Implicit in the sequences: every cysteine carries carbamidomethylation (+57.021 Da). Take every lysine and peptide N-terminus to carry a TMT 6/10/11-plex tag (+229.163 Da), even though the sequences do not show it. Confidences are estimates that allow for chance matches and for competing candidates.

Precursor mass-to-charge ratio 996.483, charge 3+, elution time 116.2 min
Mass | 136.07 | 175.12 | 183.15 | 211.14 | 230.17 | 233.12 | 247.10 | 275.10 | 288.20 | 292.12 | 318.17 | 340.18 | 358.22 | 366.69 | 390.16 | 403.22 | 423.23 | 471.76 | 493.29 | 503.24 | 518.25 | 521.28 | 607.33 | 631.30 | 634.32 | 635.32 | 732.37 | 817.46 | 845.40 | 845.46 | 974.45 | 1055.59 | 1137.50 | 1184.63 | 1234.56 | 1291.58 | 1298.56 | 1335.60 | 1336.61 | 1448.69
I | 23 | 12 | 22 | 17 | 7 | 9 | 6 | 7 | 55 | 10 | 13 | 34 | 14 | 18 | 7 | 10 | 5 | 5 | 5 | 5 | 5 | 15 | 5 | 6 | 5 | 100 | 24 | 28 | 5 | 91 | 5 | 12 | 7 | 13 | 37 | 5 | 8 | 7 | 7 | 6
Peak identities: 175.12 [y1], 288.20 [y2], 403.22 [y3], 518.25 [y4], 1298.56 [y10], 358.22 [b1], 521.28 [b2], 635.32 [b3], 732.37 [b4], 845.46 [b5], 1055.59 [b7], 1184.63 [b8], 845.40 [y7-CH4SO], 974.45 [y8-CH4SO], 1137.50 [y9-CH4SO], 1234.56 [y10-CH4SO], 1335.60 [y11-CH4SO], 1448.69 [y12-CH4SO], 493.29 [a2], 607.33 [a3], 817.46 [a5], 183.15 [internal PL-CO], 211.14 [internal PL], 292.12 [internal YQ], 340.18 [internal PIE], 390.16 [internal PYE], 503.24 [internal PIEY], 631.30 [internal PIEYQ], 136.07 [Imm-Y], 230.17 [tag ion], 1336.61 [y11-CH4SO isotope]
Top hit: QYNPLPIEYQLTPYEM[+15.9949]LMDDIR
How sure: 0.65
Runners-up: QYNPLPIEYQLTPYEMLM[+15.9949]DDIR (0.30)
The fragments leave the site open.
From protein: Protein spire homolog 1 (Spire1, Q52KF3)
Organism: Mus musculus
Measured neutral mass: 2986.427 Da

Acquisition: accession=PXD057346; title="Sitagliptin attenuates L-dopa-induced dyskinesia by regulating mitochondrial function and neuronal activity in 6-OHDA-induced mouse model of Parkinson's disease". Organism: Mus musculus. Sample details: run type: fraction series; material: striatum; mixed conditions: vehicle + L-dopa and sitagliptin + L-dopa; fraction: fraction 01. Proteins were proteolysed with trypsin. How were the spectra acquired? On Orbitrap Exploris 240, using HCD.